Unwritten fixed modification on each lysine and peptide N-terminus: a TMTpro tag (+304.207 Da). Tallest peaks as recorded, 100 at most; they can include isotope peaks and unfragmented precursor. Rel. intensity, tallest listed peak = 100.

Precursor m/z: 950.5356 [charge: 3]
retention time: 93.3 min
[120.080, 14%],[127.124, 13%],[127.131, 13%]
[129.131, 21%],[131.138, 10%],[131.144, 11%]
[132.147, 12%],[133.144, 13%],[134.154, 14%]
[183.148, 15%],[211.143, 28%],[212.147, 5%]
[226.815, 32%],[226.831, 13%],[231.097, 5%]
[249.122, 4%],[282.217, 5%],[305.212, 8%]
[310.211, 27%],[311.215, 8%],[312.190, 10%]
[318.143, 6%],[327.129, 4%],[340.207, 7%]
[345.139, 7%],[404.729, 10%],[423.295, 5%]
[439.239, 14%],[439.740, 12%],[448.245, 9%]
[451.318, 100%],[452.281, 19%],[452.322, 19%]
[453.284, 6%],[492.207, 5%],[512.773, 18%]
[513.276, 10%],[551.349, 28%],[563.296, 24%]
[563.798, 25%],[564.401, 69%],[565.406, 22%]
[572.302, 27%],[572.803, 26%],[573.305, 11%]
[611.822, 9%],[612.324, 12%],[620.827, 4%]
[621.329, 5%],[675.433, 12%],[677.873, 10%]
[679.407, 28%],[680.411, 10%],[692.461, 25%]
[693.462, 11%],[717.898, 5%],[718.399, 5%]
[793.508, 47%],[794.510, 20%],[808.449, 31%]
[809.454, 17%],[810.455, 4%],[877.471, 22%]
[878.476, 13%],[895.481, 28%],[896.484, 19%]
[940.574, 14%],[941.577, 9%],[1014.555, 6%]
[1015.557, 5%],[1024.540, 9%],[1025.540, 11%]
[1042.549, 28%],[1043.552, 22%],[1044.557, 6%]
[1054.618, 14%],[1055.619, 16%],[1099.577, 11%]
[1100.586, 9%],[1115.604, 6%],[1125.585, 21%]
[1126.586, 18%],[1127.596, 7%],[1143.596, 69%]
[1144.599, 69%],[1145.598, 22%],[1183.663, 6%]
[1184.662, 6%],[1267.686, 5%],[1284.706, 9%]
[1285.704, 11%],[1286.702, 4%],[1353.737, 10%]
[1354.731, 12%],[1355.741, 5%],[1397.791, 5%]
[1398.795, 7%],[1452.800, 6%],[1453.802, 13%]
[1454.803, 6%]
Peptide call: FVQESFTPLVITENFTQLK
Conf.: 99%
Modifications: only the fixed ones | Molecular formula: C121[13C]14H211N25[15N]4O37 | Bonds covered: 17 of 18 | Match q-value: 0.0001 | Source protein: Adenylate cyclase, putative (cyaB, Q6MRJ8) | Residues: 52-70 | Organism: Bdellovibrio bacteriovorus | Stretches of unproven order: P8-L9
Fragment assignments: 451.318 is y1 +K, 564.401 is y2 +L, 692.461 is y3 +Q, 793.508 is y4 +T, 940.574 is y5 +F, 1054.618 is y6 +N, 1183.663 is y7 +E, 1284.706 is y8 +T, 1397.791 is y9 +I, 452.281 is b1 +F, 551.349 is b2 +V, 679.407 is b3 +Q, 808.449 is b4 +E, 895.481 is b5 +S, 1042.549 is b6 +F, 1143.596 is b7 +T, 1353.737 is b9 +PL, 1452.800 is b10 +V, 675.433 is y3-NH3, 1267.686 is y8-NH3, 877.471 is b5-H2O, 1024.540 is b6-H2O, 1125.585 is b7-H2O, 1014.555 is a6, 1115.604 is a7, 183.148 is int. PL-CO, 211.143 is int. PL, 231.097 is int. TE, 249.122 is int. FT, 310.211 is int. PLV, 312.190 is int. TPL, 327.129 is int. QES-H2O, 345.139 is int. QES, 423.295 is int. PLVI, 492.207 is int. QESF, 120.080 is immonium F, 305.212 is cleaved tag, 127.124 is tag reporter, 127.131 is tag reporter, 129.131 is tag reporter, 131.138 is tag reporter, 131.144 is tag reporter, 132.147 is tag reporter, 133.144 is tag reporter, 134.154 is tag reporter, 212.147 is int. PL M+1, 311.215 is int. PLV M+1, 452.322 is y1 M+1, 453.284 is b1 M+1, 565.406 is y2 M+1, 680.411 is b3 M+1, 693.462 is y3 M+1, 794.510 is y4 M+1, 809.454 is b4 M+1, 810.455 is b4 M+2, 878.476 is b5-H2O M+1, 896.484 is b5 M+1, 941.577 is y5 M+1, 1015.557 is a6 M+1, 1025.540 is b6-H2O M+1, 1043.552 is b6 M+1, 1044.557 is b6 M+2, 1055.619 is y6 M+1, 1126.586 is b7-H2O M+1, 1127.596 is b7-H2O M+2, 1144.599 is b7 M+1, 1145.598 is b7 M+2, 1184.662 is y7 M+1, 1285.704 is y8 M+1, 1286.702 is y8 M+2, 1354.731 is b9 M+1, 1355.741 is b9 M+2, 1398.795 is y9 M+1

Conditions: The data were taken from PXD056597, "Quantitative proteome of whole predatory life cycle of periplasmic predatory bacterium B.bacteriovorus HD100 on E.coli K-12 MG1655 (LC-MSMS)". In terms of species, the sample is from Bdellovibrio bacteriovorus HD100. Experimental condition: strain: HD100 and K-12 MG1655; material: cell pellet; genotype: wild type; medium: Ca/HEPES buffer. Proteins were cut into peptides with trypsin. Spectra from Orbitrap Fusion Lumos.